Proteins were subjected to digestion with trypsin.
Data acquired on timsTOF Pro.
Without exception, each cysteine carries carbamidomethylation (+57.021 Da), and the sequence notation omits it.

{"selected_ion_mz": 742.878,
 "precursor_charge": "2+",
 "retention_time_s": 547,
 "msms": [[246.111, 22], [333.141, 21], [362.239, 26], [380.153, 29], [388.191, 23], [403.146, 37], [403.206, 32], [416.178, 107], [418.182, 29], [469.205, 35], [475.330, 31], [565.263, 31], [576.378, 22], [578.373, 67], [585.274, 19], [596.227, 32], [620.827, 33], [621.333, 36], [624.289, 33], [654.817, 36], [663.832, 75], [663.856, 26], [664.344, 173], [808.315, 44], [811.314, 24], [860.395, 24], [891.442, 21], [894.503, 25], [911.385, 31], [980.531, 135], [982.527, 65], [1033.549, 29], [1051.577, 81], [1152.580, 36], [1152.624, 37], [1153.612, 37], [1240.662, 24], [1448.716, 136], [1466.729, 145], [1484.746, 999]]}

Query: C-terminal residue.
Lysine [K].

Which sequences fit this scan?
SASSTASTDTTLSKK, probability 0.99

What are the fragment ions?
246.111 -> b3, 333.141 -> b4, 362.239 -> y3, 416.178 -> b5-H2O, 475.330 -> y4, 576.378 -> y5, 663.832 -> y13++, 980.531 -> y9, 1033.549 -> y10-H2O, 1051.577 -> y10, 1152.624 -> y11